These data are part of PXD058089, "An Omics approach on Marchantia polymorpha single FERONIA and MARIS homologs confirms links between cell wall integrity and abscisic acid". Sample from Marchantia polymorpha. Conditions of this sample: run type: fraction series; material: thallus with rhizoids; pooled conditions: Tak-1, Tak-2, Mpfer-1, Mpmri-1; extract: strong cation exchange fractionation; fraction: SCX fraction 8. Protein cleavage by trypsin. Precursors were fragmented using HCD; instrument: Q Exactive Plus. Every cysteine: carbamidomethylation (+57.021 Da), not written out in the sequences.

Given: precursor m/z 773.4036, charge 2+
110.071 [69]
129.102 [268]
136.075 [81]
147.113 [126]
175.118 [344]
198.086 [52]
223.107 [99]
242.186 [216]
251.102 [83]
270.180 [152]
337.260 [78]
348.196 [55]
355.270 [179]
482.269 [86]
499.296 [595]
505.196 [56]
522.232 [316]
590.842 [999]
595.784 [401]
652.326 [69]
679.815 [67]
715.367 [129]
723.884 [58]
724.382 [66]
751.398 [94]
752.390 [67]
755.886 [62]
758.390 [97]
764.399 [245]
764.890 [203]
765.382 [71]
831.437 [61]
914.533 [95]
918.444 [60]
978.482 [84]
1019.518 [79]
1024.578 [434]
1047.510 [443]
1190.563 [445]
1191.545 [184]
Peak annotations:
136.075 → Imm-Y
175.118 → y1
223.107 → a2
251.102 → b2
482.269 → y4-NH3
499.296 → y4
522.232 → b4
590.842 → y10^2+
715.367 → y6
764.399 → p-H2O^2+
764.890 → p-NH3^2+
831.437 → b7
1019.518 → a9
1024.578 → y9
1047.510 → b9
Sequence: SYDRPIVSEPNLR (0.99)
Theoretical neutral mass: 1544.7947 Da
Precursor mass error: -1.3 ppm
Neutral mass: 1544.793 Da